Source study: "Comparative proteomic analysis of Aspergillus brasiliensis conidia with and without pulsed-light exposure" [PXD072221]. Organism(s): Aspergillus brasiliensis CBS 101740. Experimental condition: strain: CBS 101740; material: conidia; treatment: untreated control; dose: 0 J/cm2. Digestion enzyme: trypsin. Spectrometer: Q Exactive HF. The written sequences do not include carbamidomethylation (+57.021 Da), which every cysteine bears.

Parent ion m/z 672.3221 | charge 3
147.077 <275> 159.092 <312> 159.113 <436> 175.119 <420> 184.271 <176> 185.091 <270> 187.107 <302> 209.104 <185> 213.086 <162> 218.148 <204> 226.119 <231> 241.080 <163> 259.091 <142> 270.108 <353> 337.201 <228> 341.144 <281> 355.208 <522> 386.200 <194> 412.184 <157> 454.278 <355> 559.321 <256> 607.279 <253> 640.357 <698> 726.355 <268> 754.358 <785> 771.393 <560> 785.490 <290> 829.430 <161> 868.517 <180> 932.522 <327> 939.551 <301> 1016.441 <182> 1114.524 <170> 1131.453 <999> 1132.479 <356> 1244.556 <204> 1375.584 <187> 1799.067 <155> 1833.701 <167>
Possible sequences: {"DRFSTFFDDLMWVHAK": 0.99}
PTMs: none
Monoisotopic mass: 2013.9407 Da
Error: +1.9 ppm
Organism: Aspergillus brasiliensis
Residues the ladder does not order: D1-T5, A15-K16
Peak annotations: 159.092 = immonium W | 218.148 = y2 | 355.208 = y3 | 386.200 = y6 2+ | 454.278 = y4 | 607.279 = b5 | 640.357 = y5 | 726.355 = a6 | 754.358 = b6 | 771.393 = y6 | 1016.441 = b8 | 1114.524 = y9 | 1131.453 = b9 | 1244.556 = b10 | 1375.584 = b11